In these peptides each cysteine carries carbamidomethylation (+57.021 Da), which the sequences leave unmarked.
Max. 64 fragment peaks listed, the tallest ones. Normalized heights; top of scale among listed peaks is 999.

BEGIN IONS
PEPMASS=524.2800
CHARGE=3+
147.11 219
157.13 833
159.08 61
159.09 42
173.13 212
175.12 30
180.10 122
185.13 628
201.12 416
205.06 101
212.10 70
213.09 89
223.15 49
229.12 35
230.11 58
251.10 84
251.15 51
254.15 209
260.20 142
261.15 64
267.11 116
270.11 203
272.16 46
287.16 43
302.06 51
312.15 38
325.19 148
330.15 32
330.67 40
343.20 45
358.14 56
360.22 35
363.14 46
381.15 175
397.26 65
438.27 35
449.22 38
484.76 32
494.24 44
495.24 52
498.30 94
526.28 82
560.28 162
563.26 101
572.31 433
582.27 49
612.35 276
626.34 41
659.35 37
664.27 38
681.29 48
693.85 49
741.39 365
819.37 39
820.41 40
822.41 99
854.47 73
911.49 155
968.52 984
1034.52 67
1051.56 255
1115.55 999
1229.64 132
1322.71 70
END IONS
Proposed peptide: LAASIM(+15.99)GGLENTHIK - 0.98
Elemental formula: C67H115N19O22S
Monoisotopic mass: 1569.8185 Da
Intensity explained: 70%
Protein: rRNA 2'-O-methyltransferase fibrillarin (fib-1, Q22053)
Residues: 175-189
Neutral mass: 1569.818 Da
Residues the ladder does not order: L1-A2, A3-S4
Peak assignments: 1115.55 y10, 968.52 y9, 157.13 a2, 185.13 b2, 201.12 int. SI, 741.39 y6, 612.35 y5, 1051.56 y10-CH4SO, 147.11 y1, 173.13 int. SI-CO, 254.15 int. ASI-H2O, 911.49 y8, 325.19 b4-H2O, 260.20 y2, 205.06 int. M(+15.99)G, 498.30 y4, 854.47 y7, 212.10 int. AAS-H2O, 1322.71 y13-CH4SO, 397.26 y3, 159.08 int. AS, 230.11 int. AAS, 251.15 int. HI, 223.15 int. HI-CO, 272.16 int. ASI, 343.20 b4, 438.27 b5-H2O, 484.76 y9²⁺

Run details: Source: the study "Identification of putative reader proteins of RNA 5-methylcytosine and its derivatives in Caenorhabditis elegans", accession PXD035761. The sample originates from Caenorhabditis elegans. Experimental condition: material: whole worm lysate, RNA bait pulldown; time: gravid adult; medium: NGM plates with E. coli HB101. Protease: trypsin. Acquisition was done on Q Exactive. Charge deconvolution was applied to those fragments whose charge was readable.